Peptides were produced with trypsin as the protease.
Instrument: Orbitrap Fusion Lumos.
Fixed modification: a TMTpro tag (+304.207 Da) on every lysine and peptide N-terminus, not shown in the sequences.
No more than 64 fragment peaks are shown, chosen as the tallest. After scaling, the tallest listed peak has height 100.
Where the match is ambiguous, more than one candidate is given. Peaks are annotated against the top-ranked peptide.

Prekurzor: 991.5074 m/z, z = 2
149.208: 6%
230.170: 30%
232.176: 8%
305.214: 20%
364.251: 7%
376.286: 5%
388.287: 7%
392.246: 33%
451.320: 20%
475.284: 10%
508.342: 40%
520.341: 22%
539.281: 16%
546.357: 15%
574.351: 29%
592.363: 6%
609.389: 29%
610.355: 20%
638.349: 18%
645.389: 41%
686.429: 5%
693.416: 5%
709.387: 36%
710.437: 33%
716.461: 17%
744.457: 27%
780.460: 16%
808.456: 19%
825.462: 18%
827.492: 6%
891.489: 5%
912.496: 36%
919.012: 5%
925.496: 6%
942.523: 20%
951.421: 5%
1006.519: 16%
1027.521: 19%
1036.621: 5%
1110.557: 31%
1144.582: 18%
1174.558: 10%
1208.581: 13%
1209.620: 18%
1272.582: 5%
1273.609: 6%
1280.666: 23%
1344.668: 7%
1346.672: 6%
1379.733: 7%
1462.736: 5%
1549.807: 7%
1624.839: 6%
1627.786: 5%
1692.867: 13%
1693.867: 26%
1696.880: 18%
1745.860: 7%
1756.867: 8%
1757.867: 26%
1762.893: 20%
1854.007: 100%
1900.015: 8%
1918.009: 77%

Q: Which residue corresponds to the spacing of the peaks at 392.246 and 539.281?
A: A residue mass of 147.035, that of methionine (M) with oxidation, matches the observed gap of 147.035.

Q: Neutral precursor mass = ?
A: The m/z less the proton mass (1.00728), all multiplied by 2, is 1981.000 Da.

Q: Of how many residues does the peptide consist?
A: Residue count: 13.

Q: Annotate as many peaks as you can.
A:
| m/z | ion |
|---|---|
| 305.214 | cleaved tag |
| 364.251 | a1 |
| 392.246 | b1 |
| 451.320 | y1 |
| 475.284 | b2-CH4SO |
| 508.342 | y2 |
| 539.281 | b2 |
| 574.351 | b3-CH4SO |
| 592.363 | y3-NH3 |
| 609.389 | y3 |
| 610.355 | a3 |
| 638.349 | b3 |
| 645.389 | b4-CH4SO |
| 693.416 | y4-NH3 |
| 709.387 | b4 |
| 710.437 | y4 |
| 744.457 | b5-CH4SO |
| 780.460 | a5 |
| 808.456 | b5 |
| 825.462 | y5 |
| 891.489 | b6-CH4SO |
| 912.496 | y6 |
| 1006.519 | b7-CH4SO |
| 1027.521 | y7 |
| 1110.557 | y8-CH4SO |
| 1174.558 | y8 |
| 1208.581 | b9-CH4SO |
| 1209.620 | y9-CH4SO |
| 1272.582 | b9 |
| 1280.666 | y10-CH4SO |
| 1344.668 | y10 |
| 1379.733 | y11-CH4SO |

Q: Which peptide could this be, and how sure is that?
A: SM(+15.99)VAVM(+15.99)DSDTTGK
Confidence: high

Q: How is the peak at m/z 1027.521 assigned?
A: Ion y7 is the peak at m/z 1027.521: the last 7 residues (DSDTTGK), charge 1+.

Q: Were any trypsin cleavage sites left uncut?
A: No, none.

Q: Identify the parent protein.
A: Calpain small subunit 1 (Capns1, O88456), residues 146 to 158.